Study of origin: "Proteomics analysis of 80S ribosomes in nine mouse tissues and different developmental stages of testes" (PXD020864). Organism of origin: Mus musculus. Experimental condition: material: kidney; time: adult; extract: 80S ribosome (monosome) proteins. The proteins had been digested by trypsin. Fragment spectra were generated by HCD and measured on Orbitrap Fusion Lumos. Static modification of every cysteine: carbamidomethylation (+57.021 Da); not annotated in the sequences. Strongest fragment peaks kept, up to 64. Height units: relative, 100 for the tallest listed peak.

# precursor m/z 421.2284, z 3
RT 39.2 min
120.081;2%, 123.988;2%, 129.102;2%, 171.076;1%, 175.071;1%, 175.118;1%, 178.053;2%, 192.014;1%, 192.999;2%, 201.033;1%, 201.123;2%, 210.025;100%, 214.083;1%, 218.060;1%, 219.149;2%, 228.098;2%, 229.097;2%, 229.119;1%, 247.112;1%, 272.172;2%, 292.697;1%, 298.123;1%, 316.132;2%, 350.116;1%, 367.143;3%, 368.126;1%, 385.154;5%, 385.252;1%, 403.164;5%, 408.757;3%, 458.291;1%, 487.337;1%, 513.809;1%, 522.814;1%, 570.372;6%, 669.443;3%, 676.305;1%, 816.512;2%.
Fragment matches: y5 (570.372), y6 (669.443), y7++ (408.757), F immonium (120.081), y7 (816.512), y2 (272.172), y9-H2O++ (513.809), b2 (218.060), y8++ (458.291), y9++ (522.814), y3 (385.252), y1 (175.118)
Top candidate: GCEVFVGKIPR, probability 90%
Chemical formula: C56H92N16O15S; Calculated monoisotopic mass: 1260.6649 Da; Precursor mass error: -1.2 ppm; Explained intensity: 15%; Cleavages seen: 8 of 10; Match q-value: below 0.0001; Measured neutral mass: 1260.663 Da